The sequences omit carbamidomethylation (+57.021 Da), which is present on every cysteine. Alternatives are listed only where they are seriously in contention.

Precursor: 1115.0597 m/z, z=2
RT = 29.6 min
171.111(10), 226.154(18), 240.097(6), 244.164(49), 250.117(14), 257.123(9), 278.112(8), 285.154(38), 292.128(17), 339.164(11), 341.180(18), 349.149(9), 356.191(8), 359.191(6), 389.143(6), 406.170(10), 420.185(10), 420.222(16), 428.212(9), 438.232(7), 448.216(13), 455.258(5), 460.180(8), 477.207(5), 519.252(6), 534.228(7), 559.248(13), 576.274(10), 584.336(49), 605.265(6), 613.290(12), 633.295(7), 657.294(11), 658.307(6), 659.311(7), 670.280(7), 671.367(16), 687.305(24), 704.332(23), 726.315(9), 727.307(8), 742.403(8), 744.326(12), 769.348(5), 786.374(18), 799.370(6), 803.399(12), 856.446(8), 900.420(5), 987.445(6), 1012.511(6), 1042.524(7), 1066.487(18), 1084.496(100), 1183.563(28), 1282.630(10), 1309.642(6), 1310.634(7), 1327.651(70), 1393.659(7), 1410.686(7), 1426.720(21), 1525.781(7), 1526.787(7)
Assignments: 244.164 -> y2, 359.191 -> y3, 584.336 -> y5, 671.367 -> y6, 742.403 -> y7, 856.446 -> y8, 1042.524 -> y9, 1327.651 -> y12, 1426.720 -> y13, 1525.781 -> y14, 171.111 -> b2, 285.154 -> b3, 448.216 -> b4, 576.274 -> b5, 704.332 -> b6, 803.399 -> b7, 226.154 -> y2-H2O, 341.180 -> y3-H2O, 1309.642 -> y12-H2O, 1310.634 -> y12-NH3, 559.248 -> b5-NH3, 687.305 -> b6-NH3, 786.374 -> b7-NH3, 420.222 -> a4, 250.117 -> NY-CO internal, 257.123 -> QQ internal, 278.112 -> NY internal, 292.128 -> YQ internal, 349.149 -> ANY internal, 356.191 -> QQV internal, 406.170 -> NYQ internal, 420.185 -> YQQ internal, 428.212 -> SPKD internal, 438.232 -> PKDP internal, 455.258 -> QQVV internal, 477.207 -> ANYQ internal, 519.252 -> YQQV internal, 534.228 -> NYQQ internal, 657.294 -> PSTWNA internal, 1526.787 -> y14 M+1
Plausible peptides:
- VANYQQVVPSTWNASPKDPK (confidence 99%)
Modifications: none; Elemental formula: C100H153N27O31; Monoisotopic mass: 2228.1226 Da; Precursor mass error: -8.0 ppm; Backbone bonds with an ion: 14 of 19; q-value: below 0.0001; Protein's organism: Flavobacterium johnsoniae; Residues the ladder does not order: V1-A2, P9-T11, P16-K17, P19-K20

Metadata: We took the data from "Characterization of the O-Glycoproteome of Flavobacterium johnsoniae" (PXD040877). Sample origin: Flavobacterium johnsoniae UW101. The sample: strain: UW101; material: soluble fraction; extract: SDS-PAGE gel bands, trypsin digest. Enzyme used for proteolysis: trypsin. The measurements were made on Orbitrap Fusion Lumos.